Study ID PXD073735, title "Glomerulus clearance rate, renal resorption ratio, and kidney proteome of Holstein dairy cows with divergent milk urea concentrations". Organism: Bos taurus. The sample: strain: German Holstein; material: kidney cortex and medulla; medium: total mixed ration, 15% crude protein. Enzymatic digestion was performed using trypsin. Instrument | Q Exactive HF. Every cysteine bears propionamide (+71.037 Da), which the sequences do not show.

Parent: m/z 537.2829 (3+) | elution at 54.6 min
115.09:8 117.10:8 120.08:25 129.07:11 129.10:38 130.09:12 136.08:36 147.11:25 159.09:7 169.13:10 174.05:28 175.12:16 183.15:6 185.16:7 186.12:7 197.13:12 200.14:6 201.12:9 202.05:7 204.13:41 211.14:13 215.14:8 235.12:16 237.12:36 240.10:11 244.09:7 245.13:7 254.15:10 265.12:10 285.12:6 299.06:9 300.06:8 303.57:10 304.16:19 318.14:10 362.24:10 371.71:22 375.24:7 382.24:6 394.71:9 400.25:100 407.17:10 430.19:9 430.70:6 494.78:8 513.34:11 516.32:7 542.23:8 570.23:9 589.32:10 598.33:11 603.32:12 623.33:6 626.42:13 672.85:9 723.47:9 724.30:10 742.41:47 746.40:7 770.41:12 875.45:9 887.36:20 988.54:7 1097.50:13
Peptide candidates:
#1 VW(diox)PHGDYPLIPVGK (prob. 85%)
Chemical formula: C77H112N18O20; Mass error: -2.0 ppm; Cleavages seen: 9 of 13; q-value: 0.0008; Protein match: Catalase (CAT, P00432); Neutral mass: 1608.827 Da
Annotated peaks: 147.11 -> y1, 204.13 -> y2, 400.25 -> y4, 513.34 -> y5, 626.42 -> y6, 723.47 -> y7, 362.24 -> y7++, 598.33 -> y11++, 318.14 -> b2, 724.30 -> b6, 887.36 -> b7, 1097.50 -> b9, 129.10 -> y1-H2O, 130.09 -> y1-NH3, 186.12 -> y2-H2O, 382.24 -> y4-H2O, 589.32 -> y11-H2O++, 254.15 -> int(PVG), 407.17 -> int(PHGD), 570.23 -> int(PHGDY), 136.08 -> Y immonium, 159.09 -> W immonium